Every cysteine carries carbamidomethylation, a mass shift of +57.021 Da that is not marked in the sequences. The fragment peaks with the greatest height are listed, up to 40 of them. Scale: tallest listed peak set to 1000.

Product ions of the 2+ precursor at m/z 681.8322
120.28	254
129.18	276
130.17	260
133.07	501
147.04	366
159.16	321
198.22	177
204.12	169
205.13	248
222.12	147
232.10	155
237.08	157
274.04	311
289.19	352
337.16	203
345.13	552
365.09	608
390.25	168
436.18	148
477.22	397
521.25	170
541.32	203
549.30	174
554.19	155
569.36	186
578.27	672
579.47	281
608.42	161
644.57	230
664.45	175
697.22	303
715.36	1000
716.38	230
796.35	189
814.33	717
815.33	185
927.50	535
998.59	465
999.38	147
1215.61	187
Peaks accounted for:
* 129.18 = y1-H2O
* 147.04 = y1
* 159.16 = imm(W)
* 205.13 = b2
* 337.16 = a3
* 365.09 = b3
* 390.25 = y3
* 436.18 = b4
* 477.22 = y4
* 521.25 = a5
* 549.30 = b5
* 578.27 = y5
* 579.47 = y5 isotope
* 608.42 = y11++
* 715.36 = y6
* 716.38 = y6 isotope
* 796.35 = y7-H2O
* 814.33 = y7
* 815.33 = y7 isotope
* 927.50 = y8
* 998.59 = y9
* 1215.61 = y11
Match: FGCALVHTSGWK
ID confidence: 0.99
PTMs: only the fixed ones
Molecular formula: C62H91N17O16S
Calculated mass: 1361.6550 Da
Precursor error: -3.8 ppm
Cleavages seen: 10 of 11
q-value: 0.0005
Source protein: Zinc phosphodiesterase ELAC protein 2 (ELAC2, Q9BQ52)
Taxon: Homo sapiens
Stretches of unproven order: G10-W11

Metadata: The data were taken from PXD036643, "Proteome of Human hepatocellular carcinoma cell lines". The sample was obtained from Homo sapiens. Sample details: run type: fraction series; strain: HCCLM3; material: cultured cells; health: hepatocellular carcinoma; medium: DMEM with 10% fetal bovine serum; extract: whole-cell lysate tryptic peptides, high-pH reversed-phase fractionated; fraction: 6. The sample was digested using trypsin. For these measurements the instrument was Q Exactive HF and fragmentation was done by HCD. The fragment scans are low resolution (about ±0.5 m/z).